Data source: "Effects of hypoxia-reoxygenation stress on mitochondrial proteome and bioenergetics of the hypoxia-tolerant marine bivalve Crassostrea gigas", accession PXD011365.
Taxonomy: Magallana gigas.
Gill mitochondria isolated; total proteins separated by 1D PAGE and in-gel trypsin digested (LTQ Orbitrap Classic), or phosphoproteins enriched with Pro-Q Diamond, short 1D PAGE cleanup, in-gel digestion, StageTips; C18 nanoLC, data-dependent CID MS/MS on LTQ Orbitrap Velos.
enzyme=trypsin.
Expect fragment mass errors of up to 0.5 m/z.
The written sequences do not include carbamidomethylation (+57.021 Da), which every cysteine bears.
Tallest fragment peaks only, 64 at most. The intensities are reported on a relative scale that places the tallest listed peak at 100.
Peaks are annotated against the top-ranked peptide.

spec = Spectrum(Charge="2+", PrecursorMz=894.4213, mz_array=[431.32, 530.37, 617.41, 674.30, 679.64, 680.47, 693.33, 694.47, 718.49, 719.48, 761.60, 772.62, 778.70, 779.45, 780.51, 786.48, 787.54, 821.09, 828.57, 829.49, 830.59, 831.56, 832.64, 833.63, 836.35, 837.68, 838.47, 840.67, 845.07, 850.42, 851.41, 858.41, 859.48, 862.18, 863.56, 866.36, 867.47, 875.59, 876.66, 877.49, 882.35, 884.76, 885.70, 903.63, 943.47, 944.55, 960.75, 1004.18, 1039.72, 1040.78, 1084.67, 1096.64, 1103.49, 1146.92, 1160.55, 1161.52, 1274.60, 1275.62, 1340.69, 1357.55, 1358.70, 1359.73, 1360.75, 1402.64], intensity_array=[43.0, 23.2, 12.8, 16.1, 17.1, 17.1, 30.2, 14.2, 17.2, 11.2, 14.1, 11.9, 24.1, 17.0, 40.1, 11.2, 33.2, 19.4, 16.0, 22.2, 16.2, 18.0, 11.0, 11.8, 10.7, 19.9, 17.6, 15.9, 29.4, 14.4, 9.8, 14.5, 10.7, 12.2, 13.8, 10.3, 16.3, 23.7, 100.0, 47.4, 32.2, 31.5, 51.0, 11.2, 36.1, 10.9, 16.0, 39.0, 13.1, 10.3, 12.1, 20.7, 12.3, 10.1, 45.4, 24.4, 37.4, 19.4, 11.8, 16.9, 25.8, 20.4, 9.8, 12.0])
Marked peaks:
431.32  y4
530.37  y5 +V
693.33  y6 +Y
780.51  y7 +S
943.47  y8 +Y
1103.49  y9 +C
1160.55  y10 +G
1274.60  y11 +N
1402.64  y12 +Q
787.54  y14^2+ +GN
1357.55  b12
885.70  precursor-18^2+
694.47  y6 13C
944.55  y8 13C
1161.52  y10 13C
1275.62  y11 13C
Plausible peptides:
1) ITGNQNGCYSYVGNIK (confidence 0.99)
PTMs: only the fixed ones | Chemical formula: C76H118N22O26S | Error: -1.6 ppm | Share of listed intensity explained: 33% | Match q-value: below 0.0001 | Neutral mass: 1786.828 Da